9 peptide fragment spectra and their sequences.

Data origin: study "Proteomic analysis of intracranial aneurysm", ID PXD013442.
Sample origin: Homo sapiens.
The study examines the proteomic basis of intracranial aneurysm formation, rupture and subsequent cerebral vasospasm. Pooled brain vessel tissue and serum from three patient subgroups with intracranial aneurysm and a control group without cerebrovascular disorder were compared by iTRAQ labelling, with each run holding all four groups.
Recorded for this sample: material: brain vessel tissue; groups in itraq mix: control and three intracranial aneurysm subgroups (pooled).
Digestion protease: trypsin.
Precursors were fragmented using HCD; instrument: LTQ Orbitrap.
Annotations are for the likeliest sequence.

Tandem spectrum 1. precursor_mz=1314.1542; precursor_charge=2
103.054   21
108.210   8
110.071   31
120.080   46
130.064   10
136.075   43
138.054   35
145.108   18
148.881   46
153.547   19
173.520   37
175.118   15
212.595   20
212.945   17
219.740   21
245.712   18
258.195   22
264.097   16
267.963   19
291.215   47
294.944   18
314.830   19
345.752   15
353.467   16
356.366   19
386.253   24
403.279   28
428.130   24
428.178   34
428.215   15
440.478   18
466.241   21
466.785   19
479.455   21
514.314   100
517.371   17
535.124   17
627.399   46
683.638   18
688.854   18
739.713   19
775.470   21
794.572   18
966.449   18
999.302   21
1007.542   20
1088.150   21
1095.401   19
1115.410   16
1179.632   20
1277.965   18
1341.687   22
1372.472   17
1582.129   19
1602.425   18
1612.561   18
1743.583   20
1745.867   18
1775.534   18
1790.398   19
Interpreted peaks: y1 +R = 175.12, y3 +YQ = 466.24, b1 +[iTRAQ4plex]-L = 258.20, b2 +Q = 386.25, b3 +Q = 514.31, b4 +L = 627.40, b7-H2O = 1007.54, Imm-H = 110.07, Imm-F = 120.08, Imm-Y = 136.08
Sequence: [iTRAQ4plex]-LQQLFNHTM[Oxidation]FILEQEEYQR
Certainty: probable
Monoisotopic mass: 2626.2972 Da

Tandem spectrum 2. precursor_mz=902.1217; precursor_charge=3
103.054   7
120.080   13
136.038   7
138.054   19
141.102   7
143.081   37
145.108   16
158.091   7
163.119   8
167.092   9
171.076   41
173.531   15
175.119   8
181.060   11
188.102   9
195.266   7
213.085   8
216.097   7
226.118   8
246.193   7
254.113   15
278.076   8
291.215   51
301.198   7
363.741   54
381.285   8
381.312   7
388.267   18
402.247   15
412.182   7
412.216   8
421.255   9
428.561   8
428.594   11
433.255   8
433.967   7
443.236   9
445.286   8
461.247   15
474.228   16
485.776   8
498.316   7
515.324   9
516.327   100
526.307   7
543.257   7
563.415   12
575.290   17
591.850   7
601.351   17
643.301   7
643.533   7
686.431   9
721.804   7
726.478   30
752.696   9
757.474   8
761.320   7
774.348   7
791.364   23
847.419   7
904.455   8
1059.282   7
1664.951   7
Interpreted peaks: y1 +K[iTRAQ4plex] = 291.22, y2 +K[iTRAQ4plex] = 563.42, y3 +Y = 726.48, y3++ = 363.74, y4++ +D = 421.26, y5++ +E = 485.78, y7++ +LV = 591.85, b3 +[iTRAQ4plex]-TSQ = 461.25, b4 +N = 575.29, b6 +SE = 791.36, b7 +L = 904.46, y6-H2O++ = 526.31, b3-H2O = 443.24, a3 = 433.26, cleaved tag = 145.11
Sequence: [iTRAQ4plex]-TSQNSELNNM[Oxidation]QDLVEDYK[iTRAQ4plex]K[iTRAQ4plex]
Certainty: secure
Monoisotopic mass: 2703.3387 Da | Protein: Keratin, type II cytoskeletal 2 epidermal (KRT2, P35908) | Position in protein: 248-266

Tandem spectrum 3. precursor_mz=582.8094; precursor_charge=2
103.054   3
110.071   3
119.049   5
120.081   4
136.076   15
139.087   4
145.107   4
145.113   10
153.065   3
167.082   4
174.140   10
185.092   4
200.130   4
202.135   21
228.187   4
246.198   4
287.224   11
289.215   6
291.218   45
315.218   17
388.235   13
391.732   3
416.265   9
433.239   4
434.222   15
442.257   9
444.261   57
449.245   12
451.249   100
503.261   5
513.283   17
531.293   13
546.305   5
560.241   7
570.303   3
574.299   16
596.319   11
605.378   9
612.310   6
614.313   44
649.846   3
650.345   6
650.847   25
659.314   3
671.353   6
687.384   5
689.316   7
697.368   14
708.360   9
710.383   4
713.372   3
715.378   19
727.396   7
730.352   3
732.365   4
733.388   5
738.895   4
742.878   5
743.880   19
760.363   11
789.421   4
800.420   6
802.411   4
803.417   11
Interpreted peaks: y5 = 605.38, b5 = 560.24, b6 +V = 659.31, b7 +A = 730.35, parent-NH3++ = 574.30, Imm-F = 120.08
Sequence: [iTRAQ4plex]-DGAGDVAFIR
Certainty: probable
Monoisotopic mass: 1163.6057 Da | Protein: Lactotransferrin (LTF, P02788) | Position in protein: 220-229

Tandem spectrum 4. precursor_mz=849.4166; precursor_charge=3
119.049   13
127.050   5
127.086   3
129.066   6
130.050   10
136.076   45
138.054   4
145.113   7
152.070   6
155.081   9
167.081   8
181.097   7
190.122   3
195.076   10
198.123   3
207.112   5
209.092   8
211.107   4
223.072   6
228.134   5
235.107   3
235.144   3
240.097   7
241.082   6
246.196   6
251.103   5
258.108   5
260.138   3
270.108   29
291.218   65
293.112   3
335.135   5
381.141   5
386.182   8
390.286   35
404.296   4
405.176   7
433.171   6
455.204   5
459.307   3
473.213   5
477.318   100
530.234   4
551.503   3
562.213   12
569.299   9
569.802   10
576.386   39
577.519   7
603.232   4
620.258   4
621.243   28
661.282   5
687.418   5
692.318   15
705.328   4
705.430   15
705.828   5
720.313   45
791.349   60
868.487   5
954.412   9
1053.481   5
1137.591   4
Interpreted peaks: y1 +K[iTRAQ4plex] = 291.22, y2 +V = 390.29, y3 +S = 477.32, y4 +V = 576.39, y5 +E = 705.43, y6 +Y = 868.49, y9 +PGD = 1137.59, y9++ = 569.30, b1 +[iTRAQ4plex]-D = 260.14, b5 = 621.24, b6 +V = 720.31, b7 +A = 791.35, b8 +Y = 954.41, b9 +V = 1053.48, y3-H2O = 459.31, y5-H2O = 687.42, b3-H2O = 386.18, b5-H2O = 603.23, a6 = 692.32, internal-PG-CO = 127.09, internal-PG = 155.08, internal-AY-CO = 207.11, internal-VQ = 228.13, internal-AY = 235.11, internal-QE-H2O = 240.10, internal-QE = 258.11, internal-PGD = 270.11, internal-YE = 293.11, internal-PGDY = 433.17, internal-PGDYE = 562.21, internal-PGDYEV = 661.28, Imm-Y = 136.08, y9++ isotope = 569.80
Sequence: [iTRAQ4plex]-DGSC[Carbamidomethyl]GVAYVVQEPGDYEVSVK[iTRAQ4plex]
Certainty: secure
Monoisotopic mass: 2545.2250 Da | Protein: Filamin-A (FLNA, P21333) | Position in protein: 2290-2310

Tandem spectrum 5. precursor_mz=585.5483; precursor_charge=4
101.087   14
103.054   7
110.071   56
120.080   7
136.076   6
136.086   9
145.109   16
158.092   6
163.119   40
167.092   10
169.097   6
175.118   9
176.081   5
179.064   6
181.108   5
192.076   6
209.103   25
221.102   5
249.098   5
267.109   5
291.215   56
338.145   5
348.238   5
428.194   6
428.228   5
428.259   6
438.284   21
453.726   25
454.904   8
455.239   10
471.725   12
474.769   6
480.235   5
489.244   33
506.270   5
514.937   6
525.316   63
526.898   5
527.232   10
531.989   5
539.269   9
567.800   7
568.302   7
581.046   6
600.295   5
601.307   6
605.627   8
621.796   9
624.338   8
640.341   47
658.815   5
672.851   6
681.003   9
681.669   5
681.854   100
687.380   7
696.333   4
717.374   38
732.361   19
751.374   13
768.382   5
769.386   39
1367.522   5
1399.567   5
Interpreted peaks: y1 +K[iTRAQ4plex] = 291.22, y2 +F = 438.28, y3 +S = 525.32, y4 +D = 640.34, y5 +E = 769.39, y6++ +H = 453.73, y7++ +A = 489.24, y11++ = 696.33, b3 +[iTRAQ4plex]-HQE = 539.27, b5++ +HK[iTRAQ4plex] = 474.77, b7++ +GE = 567.80, b8++ +I = 624.34, b9++ +D = 681.85, b9+++ = 454.90, b10++ +A = 717.37, b13+++ +HED = 605.63, y5-H2O = 751.37, y7-H2O++ = 480.24, y10-H2O++ = 658.82, b9-H2O++ = 672.85, parent-H2O++++ = 581.05, internal-AH-CO = 181.11, internal-AH = 209.10, internal-EH-H2O = 249.10, internal-EH = 267.11, internal-AHE = 338.15, Imm-H = 110.07, Imm-F = 120.08, cleaved tag = 145.11, b9+++ isotope = 455.24, b7++ isotope = 568.30
Sequence: [iTRAQ4plex]-HQEHK[iTRAQ4plex]GEIDAHEDSFK[iTRAQ4plex]
Certainty: secure
Monoisotopic mass: 2338.1667 Da | Protein: Spectrin alpha chain, non-erythrocytic 1 (SPTAN1, Q13813) | Position in protein: 403-418

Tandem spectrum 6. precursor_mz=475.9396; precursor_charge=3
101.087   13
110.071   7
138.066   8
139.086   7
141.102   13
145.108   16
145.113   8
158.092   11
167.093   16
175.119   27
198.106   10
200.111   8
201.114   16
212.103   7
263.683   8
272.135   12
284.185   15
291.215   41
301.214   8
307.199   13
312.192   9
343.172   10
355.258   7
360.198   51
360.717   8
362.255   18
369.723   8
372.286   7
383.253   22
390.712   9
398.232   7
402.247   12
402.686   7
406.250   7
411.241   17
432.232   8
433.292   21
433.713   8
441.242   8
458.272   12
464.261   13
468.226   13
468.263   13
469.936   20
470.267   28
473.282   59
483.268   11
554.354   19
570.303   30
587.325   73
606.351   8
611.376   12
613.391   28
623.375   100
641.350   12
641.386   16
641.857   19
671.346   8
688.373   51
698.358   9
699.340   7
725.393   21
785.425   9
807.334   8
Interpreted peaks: y1 +R = 175.12, y3 +AN = 360.20, y4 +L = 473.28, y5 +N = 587.33, y6 +T = 688.37, y7 +P = 785.43, b4 = 554.35, b5 +S = 641.39, b6++ +P = 369.72, y1-NH3 = 158.09, y2-NH3 = 272.14, y3-NH3 = 343.17, y5-NH3 = 570.30, y6-NH3 = 671.35, b2-NH3 = 383.25, b5-H2O = 623.38, b5-H2O++ = 312.19, b6-H2O++ = 360.72, b7-H2O++ = 411.24, b8-H2O++ = 468.26, a2 = 372.29, a5 = 613.39, parent-H2O+++ = 469.94, parent-NH3+++ = 470.27, cleaved tag = 145.11
Sequence: [iTRAQ4plex]-RVPGSPTNLANR
Certainty: secure
Monoisotopic mass: 1424.7970 Da | Protein: Basement membrane-specific heparan sulfate proteoglycan core protein (HSPG2, P98160) | Position in protein: 3708-3719

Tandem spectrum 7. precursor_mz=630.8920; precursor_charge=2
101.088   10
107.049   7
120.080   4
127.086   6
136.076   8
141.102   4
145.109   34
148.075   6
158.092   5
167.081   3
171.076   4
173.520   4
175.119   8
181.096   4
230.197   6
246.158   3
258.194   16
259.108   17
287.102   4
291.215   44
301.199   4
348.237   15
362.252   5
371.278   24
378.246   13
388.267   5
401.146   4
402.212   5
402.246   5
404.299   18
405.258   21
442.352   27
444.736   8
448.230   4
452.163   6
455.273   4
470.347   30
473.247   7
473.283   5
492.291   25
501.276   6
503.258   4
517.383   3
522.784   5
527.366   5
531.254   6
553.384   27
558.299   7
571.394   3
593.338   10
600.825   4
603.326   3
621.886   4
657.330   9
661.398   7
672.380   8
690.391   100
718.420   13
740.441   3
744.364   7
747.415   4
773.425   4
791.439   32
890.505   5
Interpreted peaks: y1 +K[iTRAQ4plex] = 291.22, y2 +G = 348.24, y3 +G = 405.26, y4 +S = 492.29, y5 +T = 593.34, y6 +P = 690.39, y7 +T = 791.44, y8 +V = 890.51, b1 +[iTRAQ4plex]-L = 258.19, b2 +L = 371.28, b3 +V = 470.35, b4 +T = 571.39, y6-H2O = 672.38, y7-H2O = 773.43, b4-H2O = 553.38, a1 = 230.20, a3 = 442.35, parent-H2O++ = 621.89, cleaved tag = 145.11
Sequence: [iTRAQ4plex]-LLVTPTSGGK[iTRAQ4plex]
Certainty: secure
Monoisotopic mass: 1259.7693 Da | Protein: Collagen alpha-1(XIV) chain (COL14A1, Q05707) | Position in protein: 62-71

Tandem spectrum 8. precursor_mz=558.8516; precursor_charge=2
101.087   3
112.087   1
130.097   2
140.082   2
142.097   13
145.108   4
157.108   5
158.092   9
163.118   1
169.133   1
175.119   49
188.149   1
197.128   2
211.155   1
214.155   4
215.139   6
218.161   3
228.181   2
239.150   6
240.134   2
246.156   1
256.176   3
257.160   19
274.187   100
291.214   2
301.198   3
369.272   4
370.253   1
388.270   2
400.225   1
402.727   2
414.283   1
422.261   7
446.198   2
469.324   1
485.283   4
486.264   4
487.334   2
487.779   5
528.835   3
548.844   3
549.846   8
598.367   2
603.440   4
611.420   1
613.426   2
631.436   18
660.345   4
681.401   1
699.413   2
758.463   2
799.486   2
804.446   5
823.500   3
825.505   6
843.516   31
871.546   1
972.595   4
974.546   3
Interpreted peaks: y1 +R = 175.12, y2 +V = 274.19, y4 +PD = 486.26, y5 +K[iTRAQ4plex] = 758.46, y6 +I = 871.55, b1 +[iTRAQ4plex]-T = 246.16, b3 +IK[iTRAQ4plex] = 631.44, b5 +PD = 843.52, b5++ = 422.26, y1-H2O = 157.11, y1-NH3 = 158.09, y2-H2O = 256.18, y2-NH3 = 257.16, b3-H2O = 613.43, b5-H2O = 825.51, a1 = 218.16, a3 = 603.44, parent-H2O++ = 549.85, internal-K[iTRAQ4plex]P = 370.25, internal-K[iTRAQ4plex]PD = 485.28, internal-IK[iTRAQ4plex]PD = 598.37, Imm-R-NH3 = 112.09, cleaved tag = 145.11
Sequence: [iTRAQ4plex]-TIK[iTRAQ4plex]PDVR
Certainty: secure
Monoisotopic mass: 1115.6906 Da | Protein: Fibronectin (FN1, P02751) | Position in protein: 1951-1957

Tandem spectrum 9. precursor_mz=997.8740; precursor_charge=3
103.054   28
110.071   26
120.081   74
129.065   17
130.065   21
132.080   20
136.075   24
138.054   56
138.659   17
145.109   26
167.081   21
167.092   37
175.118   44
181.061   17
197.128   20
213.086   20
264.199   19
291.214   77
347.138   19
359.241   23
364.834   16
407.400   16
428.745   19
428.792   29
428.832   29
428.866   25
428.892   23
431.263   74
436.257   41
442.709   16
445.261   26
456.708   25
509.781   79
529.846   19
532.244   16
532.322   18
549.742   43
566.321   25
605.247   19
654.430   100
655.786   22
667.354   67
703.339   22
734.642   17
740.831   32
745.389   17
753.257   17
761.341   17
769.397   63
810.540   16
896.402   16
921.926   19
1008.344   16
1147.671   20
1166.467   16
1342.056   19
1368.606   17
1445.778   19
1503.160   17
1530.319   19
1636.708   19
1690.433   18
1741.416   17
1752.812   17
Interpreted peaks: y1 +R = 175.12, y3 +AI = 359.24, y6 +PVV = 654.43, b5++ = 445.26, b6++ +E = 509.78, b7++ +L = 566.32, b9++ +SD = 667.35, b11++ +FG = 769.40, b5-H2O++ = 436.26, Imm-H = 110.07, Imm-F = 120.08, cleaved tag = 145.11
Sequence: [iTRAQ4plex]-K[iTRAQ4plex]TFSHELSDFGLESTAGEIPVVAIR
Certainty: probable
Monoisotopic mass: 2990.5957 Da | Protein: Protein disulfide-isomerase A3 (PDIA3, P30101) | Position in protein: 305-329